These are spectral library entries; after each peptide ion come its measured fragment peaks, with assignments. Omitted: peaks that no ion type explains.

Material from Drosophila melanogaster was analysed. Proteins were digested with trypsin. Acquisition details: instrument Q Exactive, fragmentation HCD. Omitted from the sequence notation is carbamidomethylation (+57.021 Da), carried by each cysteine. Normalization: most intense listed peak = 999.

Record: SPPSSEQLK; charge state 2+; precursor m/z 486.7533
157.097 <999> a2
129.102 <784> y1-H2O
147.113 <510> y1
788.417 <347> y7
260.197 <289> y2
130.087 <288> y1-NH3
185.092 <241> b2
101.072 <207> immonium Q
529.225 <177> int PSSEQ
691.362 <165> y6
102.055 <134> immonium E
401.166 <120> int PSSE
388.254 <102> y3
371.230 <100> y3-NH3
345.142 <84> int SEQ
254.112 <83> int PSS-H2O
242.185 <79> y2-H2O
604.336 <77> y5
394.710 <76> y7^2+
272.123 <66> int PSS
Reliability: high, 99%

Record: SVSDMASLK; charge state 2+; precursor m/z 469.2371
159.113 <999> a2
129.103 <180> y1-H2O
147.113 <178> y1
104.053 <140> immonium M
260.197 <119> y2
187.108 <98> b2
347.229 <97> y3
130.087 <93> y1-NH3
751.366 <79> y7
334.107 <73> int SDM
549.307 <55> y5
418.267 <51> y4
203.066 <39> int SD
272.106 <37> int MAS-H2O
405.143 <31> int SDMA
290.116 <31> int MAS
201.124 <28> y4-NH3^2+
242.186 <27> y2-H2O
203.086 <27> int MA
175.091 <16> int MA-CO
219.081 <16> int DM-CO
247.074 <16> int DM
316.097 <14> int SDM-H2O
318.110 <11> int DMA
Reliability: high, 99%

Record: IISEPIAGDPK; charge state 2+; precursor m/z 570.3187
244.166 <999> y2
199.181 <482> a2
454.228 <392> int PIAGD
129.102 <289> y1-H2O
147.113 <195> y1
226.154 <150> y2-H2O
697.394 <142> y7
227.176 <139> b2
913.464 <101> y9
282.181 <97> int PIA
130.086 <93> y1-NH3
487.252 <72> y5
314.136 <51> int SEP
296.196 <45> b3-H2O
357.176 <40> int IAGD
416.214 <36> y4
102.055 <34> immonium E
101.108 <24> immonium K
341.184 <23> y3-H2O
Reliability: high, 99%